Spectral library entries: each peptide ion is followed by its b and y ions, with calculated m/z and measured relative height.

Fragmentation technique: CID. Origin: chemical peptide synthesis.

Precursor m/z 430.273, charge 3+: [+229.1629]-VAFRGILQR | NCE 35
<peaks>
[175.12, 210] "y1";
[208.63, 20] "y3^2+";
[303.18, 100] "y2";
[329.24, 90] "b1";
[352.23, 390] "b4^2+";
[371.74, 20] "y6^2+";
[380.74, 130] "b5^2+";
[400.28, 270] "b2";
[416.26, 400] "y3";
[437.28, 170] "b6^2+";
[445.27, 30] "y7^2+";
[480.79, 130] "y8^2+";
[493.82, 430] "b7^2+";
[529.35, 90] "y4";
[547.34, 170] "b3";
[557.85, 999] "b8^2+";
[586.37, 460] "y5";
[873.55, 10] "b6";
[960.57, 10] "y8";
[986.63, 20] "b7"
</peaks>

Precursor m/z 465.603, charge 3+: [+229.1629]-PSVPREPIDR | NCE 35
<peaks>
[175.12, 170] "y1";
[290.15, 20] "y2";
[383.74, 110] "b5^2+";
[393.22, 20] "y6^2+";
[403.23, 30] "y3";
[414.26, 60] "b2";
[441.74, 20] "y7^2+";
[448.26, 110] "b6^2+";
[496.79, 20] "b7^2+";
[500.28, 140] "y4";
[513.32, 100] "b3";
[534.79, 10] "y9^2+";
[553.33, 90] "b8^2+";
[610.85, 999] "b9^2+";
[629.33, 50] "y5"
</peaks>

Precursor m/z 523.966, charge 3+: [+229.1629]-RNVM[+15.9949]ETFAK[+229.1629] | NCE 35
<peaks>
[376.28, 333] "y1";
[438.23, 666] "b5^2+";
[447.31, 999] "y2";
[488.76, 999] "b6^2+";
[562.29, 333] "b7^2+";
[594.38, 666] "y3";
[695.43, 666] "y4"
</peaks>

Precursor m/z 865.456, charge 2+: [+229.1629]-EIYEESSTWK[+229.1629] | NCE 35
<peaks>
[359.21, 819] "b1";
[376.28, 539] "y1";
[472.30, 689] "b2";
[562.36, 500] "y2";
[635.36, 539] "b3";
[663.40, 330] "y3";
[686.35, 20] "y9^2+";
[750.43, 430] "y4";
[764.40, 869] "b4";
[837.47, 999] "y5";
[893.45, 739] "b5";
[966.51, 699] "y6";
[980.48, 360] "b6";
[1067.51, 190] "b7";
[1095.55, 569] "y7";
[1168.56, 190] "b8";
[1258.62, 959] "y8";
[1354.64, 100] "b9";
[1371.70, 549] "y9"
</peaks>

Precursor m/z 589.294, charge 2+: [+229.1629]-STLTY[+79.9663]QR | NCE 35
<peaks>
[175.12, 180] "y1";
[303.18, 130] "y2";
[317.20, 230] "b1";
[380.67, 20] "y5^2+";
[418.25, 320] "b2";
[431.20, 70] "y6^2+";
[531.33, 999] "b3";
[546.21, 250] "y3";
[632.38, 569] "b4";
[647.25, 290] "y4";
[760.34, 420] "y5";
[861.39, 430] "y6";
[875.41, 240] "b5";
[1003.47, 569] "b6"
</peaks>

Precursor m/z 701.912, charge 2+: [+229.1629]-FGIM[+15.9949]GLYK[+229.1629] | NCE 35
<peaks>
[376.28, 779] "y1";
[377.24, 629] "b1";
[428.74, 20] "y5^2+";
[434.26, 390] "b2";
[539.34, 899] "y2";
[547.34, 999] "b3";
[652.42, 160] "y3";
[694.38, 500] "b4";
[709.44, 709] "y4";
[751.40, 110] "b5";
[856.48, 579] "y5";
[864.49, 500] "b6";
[969.56, 130] "y6";
[1026.59, 599] "y7";
[1027.55, 679] "b7"
</peaks>

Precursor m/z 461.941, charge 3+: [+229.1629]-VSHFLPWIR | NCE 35
<peaks>
[277.17, 180] "b3^2+";
[286.17, 150] "y4^2+";
[288.20, 10] "y2";
[342.71, 40] "y5^2+";
[350.70, 999] "b4^2+";
[407.24, 789] "b5^2+";
[416.27, 40] "b2";
[455.77, 10] "b6^2+";
[474.28, 30] "y3";
[548.81, 10] "b7^2+";
[553.33, 270] "b3";
[571.34, 899] "y4";
[605.35, 10] "b8^2+";
[684.42, 150] "y5";
[700.40, 50] "b4";
[813.48, 50] "b5";
[831.49, 40] "y6"
</peaks>

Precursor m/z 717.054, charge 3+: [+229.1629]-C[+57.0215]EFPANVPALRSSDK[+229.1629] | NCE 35
<peaks>
[376.28, 390] "y1";
[390.20, 100] "b1";
[411.24, 10] "y5^2+";
[491.30, 100] "y2";
[503.30, 10] "y7^2+";
[519.24, 260] "b2";
[551.82, 100] "y8^2+";
[578.33, 50] "y3";
[601.36, 60] "y9^2+";
[658.38, 40] "y10^2+";
[665.37, 200] "y4";
[666.31, 380] "b3";
[693.90, 20] "y11^2+";
[742.43, 529] "y12^2+";
[763.36, 20] "b4";
[786.41, 20] "b12^2+";
[815.96, 500] "y13^2+";
[821.47, 20] "y5";
[829.93, 50] "b13^2+";
[834.40, 70] "b5";
[880.48, 230] "y14^2+";
[887.44, 999] "b14^2+";
[948.44, 200] "b6";
[1047.51, 180] "b7";
[1102.64, 90] "y8";
[1215.60, 10] "b9";
[1328.69, 20] "b10";
[1483.84, 20] "y12";
[1484.79, 20] "b11"
</peaks>

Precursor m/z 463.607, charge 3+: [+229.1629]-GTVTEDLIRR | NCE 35
<peaks>
[175.12, 140] "y1";
[222.66, 20] "y3^2+";
[279.20, 999] "y4^2+";
[287.19, 10] "b1";
[331.22, 30] "y2";
[336.71, 360] "y5^2+";
[388.24, 90] "b2";
[401.23, 60] "y6^2+";
[444.30, 70] "y3";
[451.76, 50] "y7^2+";
[487.31, 190] "b3";
[501.29, 10] "y8^2+";
[551.81, 10] "y9^2+";
[557.39, 30] "y4";
[588.36, 100] "b4";
[607.85, 330] "b9^2+";
[672.42, 20] "y5";
[717.40, 150] "b5";
[832.42, 350] "b6";
[945.51, 30] "b7";
[1058.59, 20] "b8"
</peaks>

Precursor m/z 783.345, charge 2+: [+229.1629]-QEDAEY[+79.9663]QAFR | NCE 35
<peaks>
[322.19, 40] "y2";
[358.23, 130] "b1";
[393.22, 30] "y3";
[487.27, 200] "b2";
[521.28, 30] "y4";
[602.30, 999] "b3";
[673.34, 90] "b4";
[764.31, 210] "y5";
[802.38, 230] "b5";
[893.36, 40] "y6";
[964.39, 959] "y7";
[1045.41, 60] "b6";
[1079.42, 170] "y8";
[1173.47, 80] "b7";
[1208.46, 50] "y9";
[1244.50, 120] "b8";
[1391.57, 100] "b9"
</peaks>

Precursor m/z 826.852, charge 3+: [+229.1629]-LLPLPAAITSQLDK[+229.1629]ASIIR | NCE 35
<peaks>
[288.20, 13] "y2";
[343.25, 386] "b1";
[401.29, 13] "y3";
[456.34, 519] "b2";
[458.81, 919] "y6^2+";
[488.32, 53] "y4";
[516.32, 53] "y7^2+";
[553.39, 27] "b3";
[559.36, 53] "y5";
[572.87, 27] "y8^2+";
[636.90, 40] "y9^2+";
[666.48, 346] "b4";
[680.41, 53] "y10^2+";
[730.94, 107] "y11^2+";
[787.48, 53] "y12^2+";
[834.57, 40] "b6";
[858.51, 13] "y14^2+";
[905.60, 133] "b7";
[907.04, 453] "y15^2+";
[916.61, 200] "y6";
[960.60, 80] "b14^2+";
[963.58, 80] "y16^2+";
[996.12, 107] "b15^2+";
[1012.11, 999] "y17^2+";
[1018.69, 67] "b8";
[1031.64, 133] "y7";
[1039.63, 80] "b16^2+";
[1068.65, 746] "y18^2+";
[1096.18, 146] "b17^2+";
[1119.73, 27] "b9";
[1144.73, 93] "y8";
[1152.72, 426] "b18^2+";
[1206.77, 13] "b10";
[1272.78, 40] "y9";
[1334.82, 13] "b11";
[1359.82, 93] "y10";
[1460.86, 120] "y11";
[1562.94, 240] "b13";
[1573.95, 27] "y12";
[1644.98, 27] "y13";
[1813.07, 40] "y15"
</peaks>

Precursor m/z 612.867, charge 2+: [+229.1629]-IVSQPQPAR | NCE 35
<peaks>
[175.12, 30] "y1";
[343.25, 390] "b1";
[441.74, 20] "y8^2+";
[442.32, 240] "b2";
[529.35, 120] "b3";
[568.32, 320] "y5";
[657.41, 400] "b4";
[696.38, 60] "y6";
[754.47, 20] "b5";
[783.41, 330] "y7";
[882.52, 999] "b6";
[1050.61, 120] "b8"
</peaks>

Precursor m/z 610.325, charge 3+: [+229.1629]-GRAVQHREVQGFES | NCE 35
<peaks>
[371.23, 83] "b5^2+";
[439.76, 167] "b6^2+";
[517.81, 750] "b7^2+";
[567.24, 666] "y5";
[582.33, 666] "b8^2+";
[631.87, 250] "b9^2+";
[695.90, 416] "b10^2+";
[724.41, 832] "b11^2+";
[797.94, 999] "b12^2+";
[862.46, 750] "b13^2+"
</peaks>